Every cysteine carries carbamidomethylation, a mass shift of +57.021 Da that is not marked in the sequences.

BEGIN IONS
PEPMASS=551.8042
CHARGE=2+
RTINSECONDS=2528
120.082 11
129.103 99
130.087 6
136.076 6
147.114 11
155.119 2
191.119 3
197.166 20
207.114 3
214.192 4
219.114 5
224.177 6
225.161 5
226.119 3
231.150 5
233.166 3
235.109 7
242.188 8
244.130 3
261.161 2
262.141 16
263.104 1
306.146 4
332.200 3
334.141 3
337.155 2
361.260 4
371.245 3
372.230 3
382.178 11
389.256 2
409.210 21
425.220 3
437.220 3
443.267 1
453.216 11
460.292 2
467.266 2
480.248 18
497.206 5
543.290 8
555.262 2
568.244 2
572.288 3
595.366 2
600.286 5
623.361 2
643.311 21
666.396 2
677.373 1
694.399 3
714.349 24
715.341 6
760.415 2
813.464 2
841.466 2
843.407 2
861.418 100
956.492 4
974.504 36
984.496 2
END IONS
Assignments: 147.114 (y(1)), 262.141 (y(2)), 409.210 (y(3)), 480.248 (y(4)), 643.311 (y(5)), 714.349 (y(6)), 861.418 (y(7)), 974.504 (y(8)), 242.188 (b(2)), 389.256 (b(3)), 460.292 (b(4)), 623.361 (b(5)), 694.399 (b(6)), 841.466 (b(7)), 956.492 (b(8)), 129.103 (y(1)-H2O), 130.087 (y(1)-NH3), 244.130 (y(2)-H2O), 843.407 (y(7)-H2O), 224.177 (b(2)-H2O), 225.161 (b(2)-NH3), 371.245 (b(3)-H2O), 372.230 (b(3)-NH3), 443.267 (b(4)-NH3), 677.373 (b(6)-NH3), 214.192 (a(2)), 361.260 (a(3)), 595.366 (a(5)), 666.396 (a(6)), 813.464 (a(7)), 543.290 (precursor-NH3++), 191.119 (FA-CO internal), 207.114 (AY-CO internal), 219.114 (FA internal), 233.166 (IF-CO internal), 235.109 (AY internal), 261.161 (IF internal), 263.104 (FD internal), 306.146 (AYA internal), 332.200 (IFA internal), 334.141 (AFD internal), 382.178 (FAY internal), 453.216 (FAYA internal), 497.206 (YAFD internal), 120.082 (imm F), 136.076 (imm Y)
Match: KIFAYAFDK
Match confidence: secure
Modified residues: none
Elemental formula: C55H79N11O13
Theoretical neutral mass: 1101.5859 Da
Precursor mass error: +7.2 ppm
Protein: Zinc finger MYND domain-containing protein 19 (ZMYND19, Q96E35)
Location: 50-58
Measured neutral mass: 1101.594 Da

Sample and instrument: The origin of the sample is Homo sapiens. The data were collected using HCD fragmentation.